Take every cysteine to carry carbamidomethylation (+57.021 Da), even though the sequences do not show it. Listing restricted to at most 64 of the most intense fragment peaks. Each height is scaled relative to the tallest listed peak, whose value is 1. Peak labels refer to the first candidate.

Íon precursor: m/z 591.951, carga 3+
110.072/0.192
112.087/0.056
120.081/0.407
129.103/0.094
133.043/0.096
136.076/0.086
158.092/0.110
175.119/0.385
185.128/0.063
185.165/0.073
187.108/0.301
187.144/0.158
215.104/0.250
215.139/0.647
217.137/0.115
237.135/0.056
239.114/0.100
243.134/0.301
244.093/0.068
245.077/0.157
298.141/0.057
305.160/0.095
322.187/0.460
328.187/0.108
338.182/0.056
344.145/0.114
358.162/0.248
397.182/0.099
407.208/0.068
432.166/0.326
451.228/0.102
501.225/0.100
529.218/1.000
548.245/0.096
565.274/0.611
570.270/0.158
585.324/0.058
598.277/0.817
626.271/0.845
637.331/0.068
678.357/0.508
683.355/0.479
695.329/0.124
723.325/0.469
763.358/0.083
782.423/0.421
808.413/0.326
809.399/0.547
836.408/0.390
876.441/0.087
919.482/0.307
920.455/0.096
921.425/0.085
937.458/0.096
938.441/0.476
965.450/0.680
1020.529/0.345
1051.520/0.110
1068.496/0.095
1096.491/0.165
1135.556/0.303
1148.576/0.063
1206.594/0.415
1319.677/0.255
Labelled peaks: [(112.087, "R-17 immonium"), (120.081, "F immonium"), (133.043, "a1"), (158.092, "y1-17"), (175.119, "y1"), (215.139, "int LE-28"), (243.134, "int LE"), (244.093, "int NE"), (305.160, "y2-17"), (322.187, "y2"), (432.166, "b3"), (451.228, "y3"), (501.225, "a4"), (529.218, "b4"), (548.245, "y4-17"), (565.274, "y4"), (598.277, "a5"), (626.271, "b5"), (678.357, "y5"), (695.329, "a6"), (723.325, "b6"), (808.413, "a7"), (809.399, "y6"), (836.408, "b7"), (937.458, "a8"), (938.441, "y7"), (965.450, "b8"), (1051.520, "y8"), (1068.496, "a9"), (1096.491, "b9"), (1148.576, "y9")]
Call: CDRPPPLEMLNEFR 0.99
Backbone bonds with an ion: 11 of 13
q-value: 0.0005
Measured neutral mass: 1772.831 Da
Residues whose order the peaks leave open: C1-R3

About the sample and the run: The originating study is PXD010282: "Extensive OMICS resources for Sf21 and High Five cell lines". The study's record names Spodoptera frugiperda and Trichoplusia ni. The sample: strain: Sf21; material: cells; extract: tryptic peptides, high pH reversed-phase prefractionated; method: MaxQuant Andromeda peak list, HCD FTMS. Protease used: trypsin. Multiply charged fragments may be listed at their singly charged m/z, since the data were charge-deconvoluted.